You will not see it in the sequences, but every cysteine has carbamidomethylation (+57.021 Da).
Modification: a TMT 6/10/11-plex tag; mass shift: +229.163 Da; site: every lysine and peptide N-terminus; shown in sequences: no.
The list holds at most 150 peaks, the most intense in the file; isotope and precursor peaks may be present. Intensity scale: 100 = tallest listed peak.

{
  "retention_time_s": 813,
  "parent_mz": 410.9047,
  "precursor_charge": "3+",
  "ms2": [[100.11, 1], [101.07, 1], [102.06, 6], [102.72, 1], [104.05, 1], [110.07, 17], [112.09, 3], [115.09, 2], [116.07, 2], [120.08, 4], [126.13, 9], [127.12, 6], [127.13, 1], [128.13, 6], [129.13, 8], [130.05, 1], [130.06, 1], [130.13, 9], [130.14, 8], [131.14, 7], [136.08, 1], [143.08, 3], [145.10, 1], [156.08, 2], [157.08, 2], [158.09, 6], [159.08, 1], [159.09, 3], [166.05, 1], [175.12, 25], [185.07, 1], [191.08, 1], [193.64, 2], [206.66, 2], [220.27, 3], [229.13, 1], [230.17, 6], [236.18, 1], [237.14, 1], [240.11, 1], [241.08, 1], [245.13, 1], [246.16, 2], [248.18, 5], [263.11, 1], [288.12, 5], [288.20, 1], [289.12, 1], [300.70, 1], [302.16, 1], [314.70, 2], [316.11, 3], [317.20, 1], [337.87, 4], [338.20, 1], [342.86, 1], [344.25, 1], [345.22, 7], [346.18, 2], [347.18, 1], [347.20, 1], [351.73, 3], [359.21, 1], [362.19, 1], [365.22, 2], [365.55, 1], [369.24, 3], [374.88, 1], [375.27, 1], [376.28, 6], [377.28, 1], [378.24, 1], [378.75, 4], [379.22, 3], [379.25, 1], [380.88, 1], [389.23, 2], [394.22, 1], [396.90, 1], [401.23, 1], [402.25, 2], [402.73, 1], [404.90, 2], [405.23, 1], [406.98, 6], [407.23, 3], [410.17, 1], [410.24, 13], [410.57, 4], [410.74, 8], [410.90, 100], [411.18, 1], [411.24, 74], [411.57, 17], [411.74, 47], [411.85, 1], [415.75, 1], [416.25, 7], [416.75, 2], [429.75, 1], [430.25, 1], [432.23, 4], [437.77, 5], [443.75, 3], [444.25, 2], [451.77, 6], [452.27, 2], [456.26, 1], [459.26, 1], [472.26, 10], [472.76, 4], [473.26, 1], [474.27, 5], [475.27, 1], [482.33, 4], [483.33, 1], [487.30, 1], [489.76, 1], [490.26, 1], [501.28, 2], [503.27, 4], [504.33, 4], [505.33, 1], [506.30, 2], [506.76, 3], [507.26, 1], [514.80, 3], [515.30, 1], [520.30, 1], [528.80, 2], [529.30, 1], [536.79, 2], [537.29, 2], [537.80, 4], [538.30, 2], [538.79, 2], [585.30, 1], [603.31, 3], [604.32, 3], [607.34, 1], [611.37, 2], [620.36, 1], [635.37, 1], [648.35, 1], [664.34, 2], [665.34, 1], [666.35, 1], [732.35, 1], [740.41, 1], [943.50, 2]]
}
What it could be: {"RLEEEGIR": 0.99}
PTMs: only the fixed ones; Molecular formula: C49[13C]4H92N15[15N]O17; Theoretical neutral mass: 1229.6931 Da
Annotated peaks:
410.90,prec^3+
411.24,prec^3+ iso1
175.12,y1
411.57,prec^3+ iso2
472.26,b6^2+
130.13,tag reporter
126.13,tag reporter
130.14,tag reporter
129.13,tag reporter
131.14,tag reporter
345.22,y3
127.12,tag reporter
128.13,tag reporter
102.06,imm. E
158.09,y1-NH3
230.17,intact tag
474.27,y4
472.76,b6^2+ iso1
482.33,b2-NH3
112.09,imm. R-NH3
379.22,b4^2+
603.31,y5
443.75,b5^2+
316.11,int(EEG)
528.80,b7^2+
314.70,b3^2+
193.64,b1^2+
611.37,b3-NH3
404.90,prec-H2O^3+
943.50,b6
444.25,b5^2+ iso1
302.16,y5^2+
529.30,b7^2+ iso1
288.20,y2
740.41,b4-NH3
483.33,b2-NH3 iso1
473.26,b6^2+ iso2
456.26,y4-H2O
405.23,prec-H2O^3+ iso1
475.27,y4 iso1
585.30,y5-H2O
127.13,tag reporter
732.35,y6

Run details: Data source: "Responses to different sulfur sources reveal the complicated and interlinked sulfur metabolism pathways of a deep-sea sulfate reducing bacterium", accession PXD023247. organism=Oceanidesulfovibrio marinus. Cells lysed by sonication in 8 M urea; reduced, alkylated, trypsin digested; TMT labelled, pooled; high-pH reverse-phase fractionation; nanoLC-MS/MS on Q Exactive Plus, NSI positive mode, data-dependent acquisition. Conditions of this sample: run type: fraction series; strain: CS1; material: cells. Digestion enzyme: trypsin. Instrument = Q Exactive Plus; fragmentation = HCD.